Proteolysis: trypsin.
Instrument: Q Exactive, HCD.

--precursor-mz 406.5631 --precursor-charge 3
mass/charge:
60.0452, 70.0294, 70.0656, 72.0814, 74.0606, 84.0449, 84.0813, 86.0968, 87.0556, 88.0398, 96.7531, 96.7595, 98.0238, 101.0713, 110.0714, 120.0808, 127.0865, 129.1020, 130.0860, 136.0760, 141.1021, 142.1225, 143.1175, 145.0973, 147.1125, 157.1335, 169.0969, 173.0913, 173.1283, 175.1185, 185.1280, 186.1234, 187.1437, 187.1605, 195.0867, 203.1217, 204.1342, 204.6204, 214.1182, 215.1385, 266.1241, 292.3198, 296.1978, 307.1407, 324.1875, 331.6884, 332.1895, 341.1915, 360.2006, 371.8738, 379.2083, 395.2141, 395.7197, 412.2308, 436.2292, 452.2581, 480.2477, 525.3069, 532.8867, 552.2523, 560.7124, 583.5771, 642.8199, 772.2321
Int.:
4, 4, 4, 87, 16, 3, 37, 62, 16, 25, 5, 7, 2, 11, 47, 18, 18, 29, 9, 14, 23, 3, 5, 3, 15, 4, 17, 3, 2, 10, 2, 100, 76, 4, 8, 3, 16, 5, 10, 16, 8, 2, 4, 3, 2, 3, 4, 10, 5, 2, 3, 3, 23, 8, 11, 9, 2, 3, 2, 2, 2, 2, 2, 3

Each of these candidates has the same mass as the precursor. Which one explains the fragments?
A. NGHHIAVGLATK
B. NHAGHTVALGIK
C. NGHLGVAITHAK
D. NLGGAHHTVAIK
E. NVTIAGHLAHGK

Chosen: E (NVTIAGHLAHGK).

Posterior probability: 0.99
Assignments:
147.1125	y1
74.0606	y1^2
204.1342	y2
341.1915	y3
412.2308	y4
525.3069	y5
331.6884	y6^2
360.2006	y7^2
395.7197	y8^2
452.2581	y9^2
214.1182	b2
129.1020	y1-18
130.0860	y1-17
395.2141	b8-17^2
87.0556	a1
186.1234	a2
157.1335	int. IA-28
185.1280	int. IA
187.1437	int. TI-28
195.0867	int. GH
215.1385	int. TI
266.1241	int. AGH
379.2083	int. IAGH
72.0814	imm. V
84.0813	imm. K-17
86.0968	imm. L/I
110.0714	imm. H